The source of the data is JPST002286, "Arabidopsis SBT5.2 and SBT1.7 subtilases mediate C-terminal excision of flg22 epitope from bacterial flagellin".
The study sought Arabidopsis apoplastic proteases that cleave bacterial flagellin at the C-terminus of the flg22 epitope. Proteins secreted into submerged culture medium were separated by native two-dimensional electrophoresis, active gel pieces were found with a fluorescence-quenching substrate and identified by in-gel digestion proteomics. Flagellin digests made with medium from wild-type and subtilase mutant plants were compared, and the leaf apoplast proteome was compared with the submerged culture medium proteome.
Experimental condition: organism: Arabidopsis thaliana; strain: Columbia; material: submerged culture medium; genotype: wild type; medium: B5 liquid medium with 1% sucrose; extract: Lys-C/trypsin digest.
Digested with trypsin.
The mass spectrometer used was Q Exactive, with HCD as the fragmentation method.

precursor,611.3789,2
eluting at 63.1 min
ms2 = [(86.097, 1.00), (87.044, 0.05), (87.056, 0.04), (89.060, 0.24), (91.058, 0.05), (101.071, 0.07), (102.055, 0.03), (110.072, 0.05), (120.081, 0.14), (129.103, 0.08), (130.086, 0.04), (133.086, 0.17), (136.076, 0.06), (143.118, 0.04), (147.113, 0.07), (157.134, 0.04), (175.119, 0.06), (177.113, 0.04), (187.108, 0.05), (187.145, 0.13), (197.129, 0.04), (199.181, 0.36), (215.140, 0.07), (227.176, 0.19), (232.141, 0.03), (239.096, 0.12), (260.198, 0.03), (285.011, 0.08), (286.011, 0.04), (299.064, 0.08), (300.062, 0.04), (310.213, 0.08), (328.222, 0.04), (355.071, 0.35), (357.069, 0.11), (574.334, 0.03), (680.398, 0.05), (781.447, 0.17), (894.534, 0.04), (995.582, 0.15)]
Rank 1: ILTITSFSVIK (high, 99%)
PTMs: none
Elemental formula: C58H100N12O16
Calculated monoisotopic mass: 1220.7380 Da
Backbone bonds with an ion: 6 of 10
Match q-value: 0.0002
Neutral mass: 1220.743 Da
Residues the ladder does not order: S6-V9
Fragment matches:
  86.097 immonium L/I
  199.181 a2
  227.176 b2
  781.447 y7
  995.582 y9
  120.081 immonium F
  187.145 internal LT-CO
  129.103 y1-H2O
  310.213 b3-H2O
  215.140 internal LT
  147.113 y1
  680.398 y6
  187.108 internal SV
  328.222 b3
  197.129 internal LT-H2O
  894.534 y8
  130.086 y1-NH3
  260.198 y2